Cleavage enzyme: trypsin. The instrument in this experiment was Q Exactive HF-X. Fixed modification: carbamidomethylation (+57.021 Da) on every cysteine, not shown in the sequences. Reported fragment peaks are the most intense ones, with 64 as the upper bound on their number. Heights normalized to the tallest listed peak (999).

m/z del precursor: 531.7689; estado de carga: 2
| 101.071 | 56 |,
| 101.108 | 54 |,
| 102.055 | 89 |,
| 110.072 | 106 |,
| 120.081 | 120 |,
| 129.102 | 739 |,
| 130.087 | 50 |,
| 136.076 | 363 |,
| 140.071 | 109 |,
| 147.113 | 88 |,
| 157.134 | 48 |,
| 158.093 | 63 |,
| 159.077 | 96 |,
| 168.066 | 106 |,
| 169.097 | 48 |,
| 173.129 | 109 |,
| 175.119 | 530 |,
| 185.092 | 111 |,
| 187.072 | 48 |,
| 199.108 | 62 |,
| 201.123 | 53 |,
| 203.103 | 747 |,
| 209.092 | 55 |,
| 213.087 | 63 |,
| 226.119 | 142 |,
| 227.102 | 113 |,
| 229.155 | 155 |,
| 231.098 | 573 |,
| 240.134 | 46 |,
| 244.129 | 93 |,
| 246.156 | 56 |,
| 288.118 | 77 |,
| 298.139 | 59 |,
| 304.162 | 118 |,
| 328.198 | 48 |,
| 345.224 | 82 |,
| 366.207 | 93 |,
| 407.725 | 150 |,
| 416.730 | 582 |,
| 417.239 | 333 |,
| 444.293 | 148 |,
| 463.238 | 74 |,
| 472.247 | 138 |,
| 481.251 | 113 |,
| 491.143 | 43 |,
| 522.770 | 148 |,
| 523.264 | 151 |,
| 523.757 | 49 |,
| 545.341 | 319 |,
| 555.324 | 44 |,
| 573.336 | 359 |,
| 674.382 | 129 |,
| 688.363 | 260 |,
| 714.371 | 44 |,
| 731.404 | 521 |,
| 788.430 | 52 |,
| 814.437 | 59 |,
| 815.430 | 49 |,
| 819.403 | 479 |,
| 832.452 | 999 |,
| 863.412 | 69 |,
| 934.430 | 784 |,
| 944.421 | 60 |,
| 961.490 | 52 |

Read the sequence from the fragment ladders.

The precursor at m/z 531.7689, charge 2+, has a neutral mass of 1061.523 Da.

y series, C-terminal residue first, counted from water plus a proton (19.018):
y1 175.119: +156.101 = R
y2 246.156: +71.037 = A
y3 345.224: +99.068 = V
y4 444.293: +99.069 = V
y5 573.336: +129.043 = E
y6 688.363: +115.027 = D
y7 819.403: +131.040 = M
y8 934.430: +115.027 = D
The whole peptide (MH+) lies 128.10 above the last y ion, matching K

The peptide in the match is KDMDEVVAR, at 1061.518 Da by calculation.

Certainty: firm, 99%
Matched peaks: a1 (101.108), immonium E (102.055), y1-NH3 (158.093), y1 (175.119), b2-H2O (226.119), b2-NH3 (227.102), b2 (244.129), y2 (246.156), y3-NH3 (328.198), y3 (345.224), y4 (444.293), int(DMDE) (491.143), y5-H2O (555.324), y5 (573.336), y6 (688.363), y7 (819.403), y8 (934.430)